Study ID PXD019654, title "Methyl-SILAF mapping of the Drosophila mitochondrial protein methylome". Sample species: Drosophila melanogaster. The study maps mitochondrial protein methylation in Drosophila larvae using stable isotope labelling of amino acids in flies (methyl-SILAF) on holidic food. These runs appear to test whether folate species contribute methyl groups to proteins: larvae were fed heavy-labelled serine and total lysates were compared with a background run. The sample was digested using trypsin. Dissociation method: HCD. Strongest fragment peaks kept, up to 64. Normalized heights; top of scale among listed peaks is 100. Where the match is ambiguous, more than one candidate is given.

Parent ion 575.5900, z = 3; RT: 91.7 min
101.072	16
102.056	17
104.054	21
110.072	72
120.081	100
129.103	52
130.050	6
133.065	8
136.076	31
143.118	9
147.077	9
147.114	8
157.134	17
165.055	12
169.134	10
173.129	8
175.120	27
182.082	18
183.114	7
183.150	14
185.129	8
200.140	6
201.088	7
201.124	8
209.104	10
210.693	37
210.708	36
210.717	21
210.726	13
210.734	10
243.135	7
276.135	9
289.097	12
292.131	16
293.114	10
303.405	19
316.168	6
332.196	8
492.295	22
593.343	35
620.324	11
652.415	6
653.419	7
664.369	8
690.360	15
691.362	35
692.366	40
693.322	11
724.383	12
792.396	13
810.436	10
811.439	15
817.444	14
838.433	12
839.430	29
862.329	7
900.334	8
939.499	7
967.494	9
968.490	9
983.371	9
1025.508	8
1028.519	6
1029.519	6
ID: SSDAHSGEETMTGLFR, 0.90
Modifications: none
Monoisotopic mass: 1723.7472 Da
Precursor error: +0.6 ppm
Bonds covered: 6 of 15
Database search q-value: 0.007
Organism: Drosophila melanogaster
Precursor neutral mass: 1723.748 Da
Order not fixed by the main ion series: S1-S6, G7-E9, G13-F15
Fragment matches:
- 175.120: y1
- 492.295: y4
- 593.343: y5
- 724.383: y6
- 293.114: b6^2
- 900.334: b9
- 983.371: b10-18
- 147.077: a2
- 102.056: imm(E)
- 104.054: imm(M)
- 110.072: imm(H)
- 120.081: imm(F)